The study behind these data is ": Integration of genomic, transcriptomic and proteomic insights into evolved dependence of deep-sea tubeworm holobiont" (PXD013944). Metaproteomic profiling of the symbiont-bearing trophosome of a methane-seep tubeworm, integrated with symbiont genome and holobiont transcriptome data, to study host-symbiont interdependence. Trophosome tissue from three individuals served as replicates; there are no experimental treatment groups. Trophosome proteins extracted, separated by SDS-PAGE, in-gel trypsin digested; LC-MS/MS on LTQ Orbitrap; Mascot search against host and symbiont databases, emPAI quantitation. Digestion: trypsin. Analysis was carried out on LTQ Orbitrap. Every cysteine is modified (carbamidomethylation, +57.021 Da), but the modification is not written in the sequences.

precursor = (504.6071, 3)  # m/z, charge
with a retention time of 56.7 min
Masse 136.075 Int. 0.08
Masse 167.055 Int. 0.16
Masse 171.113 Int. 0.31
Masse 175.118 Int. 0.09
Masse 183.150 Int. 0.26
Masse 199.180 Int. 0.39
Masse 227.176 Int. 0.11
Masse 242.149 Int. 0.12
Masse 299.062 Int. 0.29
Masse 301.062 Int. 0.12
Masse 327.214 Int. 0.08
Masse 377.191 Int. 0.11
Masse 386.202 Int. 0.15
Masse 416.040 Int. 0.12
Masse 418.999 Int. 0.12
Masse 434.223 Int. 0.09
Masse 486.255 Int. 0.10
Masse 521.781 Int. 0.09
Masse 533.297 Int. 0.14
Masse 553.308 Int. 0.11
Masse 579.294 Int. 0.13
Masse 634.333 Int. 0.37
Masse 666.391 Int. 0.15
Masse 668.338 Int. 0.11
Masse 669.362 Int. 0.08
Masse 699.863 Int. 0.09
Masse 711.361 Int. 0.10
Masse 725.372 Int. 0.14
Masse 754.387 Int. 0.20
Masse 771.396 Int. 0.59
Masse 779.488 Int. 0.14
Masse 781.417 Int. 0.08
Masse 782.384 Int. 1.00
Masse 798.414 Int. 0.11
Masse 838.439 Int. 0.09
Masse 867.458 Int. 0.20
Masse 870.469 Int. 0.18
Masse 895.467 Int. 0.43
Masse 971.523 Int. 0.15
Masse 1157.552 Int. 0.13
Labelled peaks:
y_1 175.118
y_4 434.223
y_5 533.297
y_6 634.333
y_7 771.396
y_7++ 386.202
y_8 870.469
y_9 971.523
y_9++ 486.255
y_10++ 521.781
y_11 1157.552
y_11++ 579.294
y_14++ 699.863
b_2 171.113
b_3 242.149
y_7-H2O++ 377.191
Best hit: LGALDATVHTVMAGR
Posterior probability: 99%
Mods: none | Molecular formula: C64H110N20O20S | Theoretical neutral mass: 1510.7926 Da | Mass error: +4.5 ppm | Matched intensity: 38% | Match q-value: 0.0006 | Observed mass: 1510.799 Da | Order not fixed by the main ion series: M12-G14